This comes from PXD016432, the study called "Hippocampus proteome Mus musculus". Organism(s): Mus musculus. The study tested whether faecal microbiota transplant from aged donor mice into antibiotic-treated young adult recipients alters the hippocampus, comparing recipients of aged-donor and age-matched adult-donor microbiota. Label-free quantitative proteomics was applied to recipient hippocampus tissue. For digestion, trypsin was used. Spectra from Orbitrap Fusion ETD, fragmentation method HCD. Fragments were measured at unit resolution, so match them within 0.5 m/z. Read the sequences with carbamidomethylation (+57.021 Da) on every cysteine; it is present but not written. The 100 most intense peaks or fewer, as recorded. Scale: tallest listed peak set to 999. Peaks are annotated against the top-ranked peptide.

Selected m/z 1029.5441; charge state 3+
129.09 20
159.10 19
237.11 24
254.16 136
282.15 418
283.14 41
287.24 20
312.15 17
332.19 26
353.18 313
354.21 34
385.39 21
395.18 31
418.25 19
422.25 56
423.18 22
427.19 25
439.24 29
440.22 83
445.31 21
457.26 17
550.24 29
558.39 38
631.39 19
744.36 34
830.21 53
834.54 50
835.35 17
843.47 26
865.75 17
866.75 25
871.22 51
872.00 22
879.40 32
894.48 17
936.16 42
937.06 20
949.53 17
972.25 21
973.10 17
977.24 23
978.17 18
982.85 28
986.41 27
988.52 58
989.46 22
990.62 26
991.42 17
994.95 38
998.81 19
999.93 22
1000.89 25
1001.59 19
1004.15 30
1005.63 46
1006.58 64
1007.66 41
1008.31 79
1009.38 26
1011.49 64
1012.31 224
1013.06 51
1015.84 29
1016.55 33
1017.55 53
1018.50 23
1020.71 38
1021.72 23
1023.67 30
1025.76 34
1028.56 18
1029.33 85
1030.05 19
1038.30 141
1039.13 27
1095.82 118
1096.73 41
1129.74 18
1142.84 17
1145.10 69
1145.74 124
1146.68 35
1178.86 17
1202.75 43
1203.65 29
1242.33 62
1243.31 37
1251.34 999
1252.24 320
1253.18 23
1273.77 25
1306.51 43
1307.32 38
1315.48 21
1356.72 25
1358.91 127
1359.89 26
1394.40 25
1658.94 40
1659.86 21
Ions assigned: y6 2+ = 440.22 | y17 2+ = 994.95 | b9 = 843.47 | b9 2+ = 422.25 | b21 2+ = 1005.63 | y1-H2O = 129.09 | b23-H2O 2+ = 1095.82
Sequences that fit:
1) MPSVSKAAAAALSGSPPQTEKPTHYRYLK: 90%
Mods: none
Chemical formula: C137H220N38O41S
Theoretical neutral mass: 3085.6019 Da
Mass error: +2.8 ppm
Intensity explained: 7%
Backbone bonds with an ion: 4 of 28
Taxon: Mus musculus
Measured neutral mass: 3085.610 Da